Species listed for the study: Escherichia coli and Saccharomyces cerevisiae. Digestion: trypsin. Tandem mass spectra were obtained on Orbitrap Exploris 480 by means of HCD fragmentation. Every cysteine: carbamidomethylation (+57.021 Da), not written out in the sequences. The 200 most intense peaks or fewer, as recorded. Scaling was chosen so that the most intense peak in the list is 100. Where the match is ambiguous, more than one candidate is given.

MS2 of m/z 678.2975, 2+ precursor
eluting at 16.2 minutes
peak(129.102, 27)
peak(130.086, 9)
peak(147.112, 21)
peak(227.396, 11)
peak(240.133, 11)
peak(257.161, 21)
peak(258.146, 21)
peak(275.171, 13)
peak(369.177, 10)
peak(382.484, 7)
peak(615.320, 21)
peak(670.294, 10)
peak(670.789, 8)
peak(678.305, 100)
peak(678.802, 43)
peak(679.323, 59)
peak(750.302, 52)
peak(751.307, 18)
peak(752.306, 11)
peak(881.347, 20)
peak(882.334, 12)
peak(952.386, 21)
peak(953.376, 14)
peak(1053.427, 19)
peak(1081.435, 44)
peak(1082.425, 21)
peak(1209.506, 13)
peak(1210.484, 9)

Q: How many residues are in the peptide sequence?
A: It contains 11 residues.

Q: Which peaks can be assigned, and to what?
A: 147.112 y1 +K, 275.171 y2 +Q, 750.302 b6, 881.347 b7 +M, 952.386 b8 +A, 1081.435 b9 +E, 1209.506 b10 +Q, 129.102 y1-H2O, 130.086 y1-NH3, 257.161 y2-H2O, 258.146 y2-NH3, 1053.427 y9-NH3, 751.307 b6 M+1, 752.306 b6 M+2

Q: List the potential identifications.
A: REEYGDMAEQK
Certainty: 0.99

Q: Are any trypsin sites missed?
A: 1 in total, after R1.